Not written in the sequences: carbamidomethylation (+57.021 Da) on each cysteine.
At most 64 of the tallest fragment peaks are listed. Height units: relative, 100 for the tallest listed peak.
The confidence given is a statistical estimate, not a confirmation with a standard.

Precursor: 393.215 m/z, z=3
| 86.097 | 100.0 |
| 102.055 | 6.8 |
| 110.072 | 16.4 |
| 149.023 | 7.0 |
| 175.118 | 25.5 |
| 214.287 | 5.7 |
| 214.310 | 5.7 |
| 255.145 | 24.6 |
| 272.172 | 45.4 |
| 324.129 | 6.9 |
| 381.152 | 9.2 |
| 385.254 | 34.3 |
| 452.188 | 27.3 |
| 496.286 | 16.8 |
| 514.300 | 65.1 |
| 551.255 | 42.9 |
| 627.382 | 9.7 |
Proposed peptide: GAHDAVIEIPR
Reliability: 0.99
Other possibilities: none found
Calculated monoisotopic mass: 1176.6251 Da
Peak labels:
ion	m/z
imm L/I	86.097
imm E	102.055
imm H	110.072
y1	175.118
y2-NH3	255.145
y2	272.172
internal AHD	324.129
b4	381.152
y3	385.254
b5	452.188
y4-H2O	496.286
y4	514.300
b6	551.255
y5	627.382

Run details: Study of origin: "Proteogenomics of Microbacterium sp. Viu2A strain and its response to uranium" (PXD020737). Sample origin: Microbacterium sp. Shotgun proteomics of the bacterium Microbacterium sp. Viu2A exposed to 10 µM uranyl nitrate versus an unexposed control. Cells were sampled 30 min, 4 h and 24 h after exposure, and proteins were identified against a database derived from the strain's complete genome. Recorded for this sample: strain: Viu2A. Enzyme used for proteolysis: trypsin. The peptides were measured on Q Exactive HF.